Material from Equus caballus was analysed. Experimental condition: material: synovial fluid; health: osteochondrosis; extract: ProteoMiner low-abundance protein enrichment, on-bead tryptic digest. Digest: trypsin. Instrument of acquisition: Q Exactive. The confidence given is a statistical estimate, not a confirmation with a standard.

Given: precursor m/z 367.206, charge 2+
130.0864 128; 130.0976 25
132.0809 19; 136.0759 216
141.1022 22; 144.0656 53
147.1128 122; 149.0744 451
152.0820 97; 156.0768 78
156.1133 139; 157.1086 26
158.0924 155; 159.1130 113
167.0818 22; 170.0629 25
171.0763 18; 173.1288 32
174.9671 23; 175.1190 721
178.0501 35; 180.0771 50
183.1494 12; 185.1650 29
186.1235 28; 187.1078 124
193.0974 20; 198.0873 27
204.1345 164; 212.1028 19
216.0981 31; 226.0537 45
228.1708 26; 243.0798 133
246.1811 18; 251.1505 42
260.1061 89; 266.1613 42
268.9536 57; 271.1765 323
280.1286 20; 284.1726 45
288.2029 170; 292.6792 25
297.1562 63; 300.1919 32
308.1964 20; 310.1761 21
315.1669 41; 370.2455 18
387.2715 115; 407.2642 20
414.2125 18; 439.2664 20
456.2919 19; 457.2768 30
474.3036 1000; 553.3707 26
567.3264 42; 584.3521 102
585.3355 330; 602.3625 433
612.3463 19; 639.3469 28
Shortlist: {"MAGVISR": "65%", "MAGVSIR": "15%"}
Two adjacent residues could be the other way round.
Fragment assignments (top candidate):
130.0864 128 n/a; 130.0976 25 n/a
132.0809 19 n/a; 136.0759 216 n/a
141.1022 22 n/a; 144.0656 53 n/a
147.1128 122 n/a; 149.0744 451 n/a
152.0820 97 n/a; 156.0768 78 n/a
156.1133 139 n/a; 157.1086 26 y1-H2O
158.0924 155 y1-NH3; 159.1130 113 n/a
167.0818 22 n/a; 170.0629 25 n/a
171.0763 18 n/a; 173.1288 32 n/a
174.9671 23 n/a; 175.1190 721 y1
178.0501 35 n/a; 180.0771 50 n/a
183.1494 12 n/a; 185.1650 29 n/a
186.1235 28 n/a; 187.1078 124 n/a
193.0974 20 n/a; 198.0873 27 n/a
204.1345 164 n/a; 212.1028 19 n/a
216.0981 31 n/a; 226.0537 45 n/a
228.1708 26 n/a; 243.0798 133 n/a
246.1811 18 n/a; 251.1505 42 n/a
260.1061 89 b3; 266.1613 42 n/a
268.9536 57 n/a; 271.1765 323 n/a
280.1286 20 n/a; 284.1726 45 n/a
288.2029 170 n/a; 292.6792 25 y6-H2O^2
297.1562 63 n/a; 300.1919 32 internal VIS
308.1964 20 n/a; 310.1761 21 n/a
315.1669 41 n/a; 370.2455 18 n/a
387.2715 115 n/a; 407.2642 20 n/a
414.2125 18 n/a; 439.2664 20 n/a
456.2919 19 y4-H2O; 457.2768 30 y4-NH3
474.3036 1000 y4; 553.3707 26 n/a
567.3264 42 n/a; 584.3521 102 y6-H2O
585.3355 330 y6-NH3; 602.3625 433 y6
612.3463 19 n/a; 639.3469 28 n/a